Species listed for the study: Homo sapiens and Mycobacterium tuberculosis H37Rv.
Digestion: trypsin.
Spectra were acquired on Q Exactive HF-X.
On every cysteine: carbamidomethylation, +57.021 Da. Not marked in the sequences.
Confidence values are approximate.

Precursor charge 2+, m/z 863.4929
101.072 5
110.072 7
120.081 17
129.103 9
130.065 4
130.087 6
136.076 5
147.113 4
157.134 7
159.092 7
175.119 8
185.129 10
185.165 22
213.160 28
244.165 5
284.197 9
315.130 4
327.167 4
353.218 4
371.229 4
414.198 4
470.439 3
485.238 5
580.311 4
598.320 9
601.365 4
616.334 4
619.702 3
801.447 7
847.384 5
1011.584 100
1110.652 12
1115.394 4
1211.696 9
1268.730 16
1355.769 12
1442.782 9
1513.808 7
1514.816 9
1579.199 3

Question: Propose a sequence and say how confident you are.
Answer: VLASSGTVPIAEELLAR (confidence 0.99)

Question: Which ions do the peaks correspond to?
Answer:
ion	m/z
y9	1011.58
b2	213.16
a2	185.17
y12	1268.73
y10	1110.65
int(LA)	185.13
b3	284.20
y11	1211.70
y15+i	1514.82
b7-18	598.32
y14	1442.78
y1	175.12
int(LA-28)	157.13
y15	1513.81
y7	801.45
b7	616.33
b4	371.23
y5	601.37
b4-18	353.22

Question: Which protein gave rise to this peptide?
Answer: (2E)-enoyl-[ACP] glycyltransferase (fcoT, P9WM67, Mycobacterium tuberculosis), residues 12 to 28.

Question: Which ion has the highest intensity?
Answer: That peak, m/z 1011.584, is y9: the last 9 residues (PIAEELLAR), charge 1+.